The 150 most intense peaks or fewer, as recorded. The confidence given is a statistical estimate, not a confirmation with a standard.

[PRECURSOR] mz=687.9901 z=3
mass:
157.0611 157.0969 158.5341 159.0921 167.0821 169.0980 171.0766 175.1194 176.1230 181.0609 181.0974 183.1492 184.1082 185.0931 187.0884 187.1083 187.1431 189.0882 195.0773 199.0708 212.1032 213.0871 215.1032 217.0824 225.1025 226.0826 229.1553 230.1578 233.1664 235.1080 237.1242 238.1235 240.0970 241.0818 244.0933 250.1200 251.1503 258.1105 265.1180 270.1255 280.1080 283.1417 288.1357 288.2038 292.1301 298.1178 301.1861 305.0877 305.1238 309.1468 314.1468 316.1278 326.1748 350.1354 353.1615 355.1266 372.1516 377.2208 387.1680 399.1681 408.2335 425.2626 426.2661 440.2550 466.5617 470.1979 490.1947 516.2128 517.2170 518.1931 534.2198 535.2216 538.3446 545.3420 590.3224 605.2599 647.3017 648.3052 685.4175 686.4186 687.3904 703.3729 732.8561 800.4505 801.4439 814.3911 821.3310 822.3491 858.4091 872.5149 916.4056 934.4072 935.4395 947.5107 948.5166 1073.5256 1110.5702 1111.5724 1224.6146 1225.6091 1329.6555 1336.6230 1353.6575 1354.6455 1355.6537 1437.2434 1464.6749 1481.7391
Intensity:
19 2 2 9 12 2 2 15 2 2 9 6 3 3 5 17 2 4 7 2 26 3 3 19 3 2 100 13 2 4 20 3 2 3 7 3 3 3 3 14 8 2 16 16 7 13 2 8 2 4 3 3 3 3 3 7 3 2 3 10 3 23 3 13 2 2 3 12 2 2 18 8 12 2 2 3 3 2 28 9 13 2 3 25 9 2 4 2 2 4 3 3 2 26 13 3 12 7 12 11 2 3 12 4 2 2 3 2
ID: EWTYQENYFDFIHLR via the M+1 peak, 90%
Modifications: none
Chemical formula: C98H129N23O27
Intensity explained: 36%
Backbone bonds with an ion: 12 of 14
Order not shown by the fragments: E1-W2, T3-Y4
Annotation: 159.0921 is imm. W, 175.1194 is y1, 176.1230 is y1 iso1, 288.1357 is a2, 288.2038 is y2, 298.1178 is b2-H2O, 316.1278 is b2, 372.1516 is int QEN, 399.1681 is b3-H2O, 408.2335 is y3-NH3, 425.2626 is y3, 426.2661 is y3 iso1, 538.3446 is y4, 685.4175 is y5, 686.4186 is y5 iso1, 732.8561 is y11-NH3²⁺, 800.4505 is y6, 814.3911 is y12-NH3²⁺, 947.5107 is y7, 948.5166 is y7 iso1, 1110.5702 is y8, 1111.5724 is y8 iso1, 1224.6146 is y9, 1225.6091 is y9 iso1, 1336.6230 is y10-NH3, 1353.6575 is y10, 1464.6749 is y11-NH3, 1481.7391 is y11

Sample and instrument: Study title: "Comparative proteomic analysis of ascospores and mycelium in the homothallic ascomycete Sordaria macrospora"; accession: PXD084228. Species of origin: Sordaria macrospora. Recorded for this sample: genotype: wild type; medium: SWG medium. The peptides come from proteins digested with trypsin. The peptide ions were fragmented by HCD; the mass spectrometer was Q Exactive HF.